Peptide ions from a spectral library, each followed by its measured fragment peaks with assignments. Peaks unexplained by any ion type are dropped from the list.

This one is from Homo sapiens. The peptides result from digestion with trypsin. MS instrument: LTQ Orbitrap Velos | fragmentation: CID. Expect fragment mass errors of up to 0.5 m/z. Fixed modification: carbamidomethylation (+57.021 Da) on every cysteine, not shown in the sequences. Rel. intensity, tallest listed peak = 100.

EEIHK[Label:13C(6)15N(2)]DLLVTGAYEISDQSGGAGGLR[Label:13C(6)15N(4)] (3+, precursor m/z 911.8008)
1419.6 (rel. 9) y14
1257.6 (rel. 14) y13 isotope
1256.6 (rel. 25) y13
1152.7 (rel. 12) b22-18(2+)
1128.5 (rel. 23) y12 isotope
1127.5 (rel. 38) y12
1126.5 (rel. 14) b21(2+)
1086.7 (rel. 13) b9 isotope
1085.6 (rel. 24) b9
1068.9 (rel. 21) b19(2+)
1015.4 (rel. 62) y11 isotope
1014.5 (rel. 100) y11
997.5 (rel. 12) y11-17
986.5 (rel. 17) b8
952.6 (rel. 9) b17-18(2+)
928.5 (rel. 17) y10 isotope
927.5 (rel. 38) y10
874.6 (rel. 12) y18(2+)
873.4 (rel. 9) b7
860.7 (rel. 26) b15(2+)
813.5 (rel. 16) y9 isotope
812.4 (rel. 35) y9
803.8 (rel. 20) b14(2+)
685.4 (rel. 16) y8 isotope
684.3 (rel. 43) y8
598.2 (rel. 12) y7 isotope
597.3 (rel. 33) y7
540.2 (rel. 17) y6
412.3 (rel. 11) y4
Certainty: almost certain

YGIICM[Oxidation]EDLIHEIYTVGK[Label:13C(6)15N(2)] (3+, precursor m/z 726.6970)
1008.1 (rel. 24) y17(2+)
983.6 (rel. 58) b16(2+)
979.5 (rel. 8) y16(2+)
955.5 (rel. 10) y8 isotope
954.6 (rel. 17) y8
923.1 (rel. 88) y15(2+)
866.6 (rel. 100) y14(2+)
786.5 (rel. 26) y13(2+)
688.4 (rel. 12) y6
681.4 (rel. 7) b11(2+)
477.8 (rel. 8) y8(2+)
334.3 (rel. 7) b3
Certainty: almost certain

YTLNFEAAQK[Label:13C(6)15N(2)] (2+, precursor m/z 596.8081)
1030.5 (rel. 9) y9 isotope
1029.5 (rel. 19) y9
929.5 (rel. 45) y8 isotope
928.5 (rel. 100) y8
816.5 (rel. 37) y7 isotope
815.4 (rel. 89) y7
750.4 (rel. 12) b6-18
702.4 (rel. 29) y6 isotope
701.4 (rel. 81) y6
555.3 (rel. 26) y5 isotope
554.3 (rel. 70) y5
536.3 (rel. 12) y5-18
492.2 (rel. 13) b4
475.2 (rel. 9) b4-17
425.3 (rel. 32) y4
354.3 (rel. 9) y3
265.2 (rel. 20) b2
247.1 (rel. 18) b2-18
237.2 (rel. 21) a2
Certainty: almost certain

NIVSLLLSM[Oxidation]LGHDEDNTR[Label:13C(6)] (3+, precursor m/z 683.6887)
911.6 (rel. 100) y16(2+)
902.5 (rel. 5) y16-18(2+)
862.1 (rel. 37) y15(2+)
818.5 (rel. 9) y14(2+) or b15-18(2+)
761.9 (rel. 19) y13(2+)
755.3 (rel. 2) y6
705.3 (rel. 12) y12(2+) or b13(2+)
648.8 (rel. 19) y11(2+)
605.1 (rel. 4) y10(2+)
446.6 (rel. 3) y7(2+)
327.2 (rel. 3) b3
228.1 (rel. 2) b2
200.1 (rel. 3) a2
Certainty: almost certain